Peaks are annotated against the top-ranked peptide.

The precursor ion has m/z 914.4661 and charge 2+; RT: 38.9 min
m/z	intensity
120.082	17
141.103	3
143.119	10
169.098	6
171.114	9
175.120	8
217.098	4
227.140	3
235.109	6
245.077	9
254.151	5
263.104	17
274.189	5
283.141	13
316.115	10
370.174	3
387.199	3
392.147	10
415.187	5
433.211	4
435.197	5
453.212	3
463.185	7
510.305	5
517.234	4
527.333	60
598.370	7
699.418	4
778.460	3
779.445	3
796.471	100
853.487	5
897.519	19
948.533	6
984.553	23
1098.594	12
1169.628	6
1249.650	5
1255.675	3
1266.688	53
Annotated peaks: 120.082 = F immonium, 141.103 = internal PA-28, 143.119 = a2, 169.098 = internal PA, 171.114 = b2, 175.120 = y1, 235.109 = internal FD-28, 245.077 = internal DE, 254.151 = internal PGV, 263.104 = internal FD, 274.189 = y2, 283.141 = internal PAN, 370.174 = internal PANS, 392.147 = internal FDE, 433.211 = b4, 510.305 = y5-17, 527.333 = y5, 598.370 = y6, 699.418 = y7, 778.460 = y8-18, 779.445 = y8-17, 796.471 = y8, 897.519 = y9, 984.553 = y10, 1098.594 = y11, 1169.628 = y12, 1249.650 = y13-17, 1266.688 = y13
Ranking:
1) AVFDEPANSTPTAPGVVR - 99%
Modified residues: none
Formula: C80H126N22O27
Error: +0.7 ppm
Stretches of unproven order: A1-V2, F3-D4, P14-V16

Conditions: Organism of origin: Homo sapiens. Fragmentation method: HCD.